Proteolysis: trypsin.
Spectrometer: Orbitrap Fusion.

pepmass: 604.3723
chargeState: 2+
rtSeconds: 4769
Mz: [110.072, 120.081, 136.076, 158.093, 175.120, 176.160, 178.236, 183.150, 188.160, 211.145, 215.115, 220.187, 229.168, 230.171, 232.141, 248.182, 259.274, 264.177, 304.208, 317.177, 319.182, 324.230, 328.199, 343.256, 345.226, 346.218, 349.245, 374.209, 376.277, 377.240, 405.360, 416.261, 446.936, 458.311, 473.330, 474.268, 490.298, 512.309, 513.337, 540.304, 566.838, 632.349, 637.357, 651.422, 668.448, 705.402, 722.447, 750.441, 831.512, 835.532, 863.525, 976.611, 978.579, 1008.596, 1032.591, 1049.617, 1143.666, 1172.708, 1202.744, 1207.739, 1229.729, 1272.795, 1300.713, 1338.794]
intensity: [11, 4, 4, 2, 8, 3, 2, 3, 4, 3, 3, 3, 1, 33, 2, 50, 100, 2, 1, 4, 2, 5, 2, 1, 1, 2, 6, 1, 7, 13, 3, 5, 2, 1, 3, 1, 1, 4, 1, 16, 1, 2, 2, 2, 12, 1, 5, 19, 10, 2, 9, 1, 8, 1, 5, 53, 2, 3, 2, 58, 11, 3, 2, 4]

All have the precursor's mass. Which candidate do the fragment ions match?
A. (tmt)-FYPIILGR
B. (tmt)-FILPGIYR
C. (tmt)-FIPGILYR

A
Ion types: b and y; matched: 13 for A, 4 for B and 4 for C.

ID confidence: almost certain
Marked peaks: 1207.739 = p | 230.171 = intact tag | 750.441 = b4 | 540.304 = b2 | 377.240 = b1 | 668.448 = y6 | 831.512 = y7 | 863.525 = b5 | 175.120 = y1 | 349.245 = a1 | 416.261 = y7++ | 324.230 = int(PII) | 722.447 = a4 | 136.076 = imm Y | 120.081 = imm F | 512.309 = a2 | 215.115 = y2-NH3 | 158.093 = y1-NH3 | 651.422 = y6-NH3 | 637.357 = b3 | 328.199 = y3-NH3 | 232.141 = y2 | 835.532 = a5 | 458.311 = y4 | 374.209 = int(YPI) | 345.226 = y3 | 976.611 = b6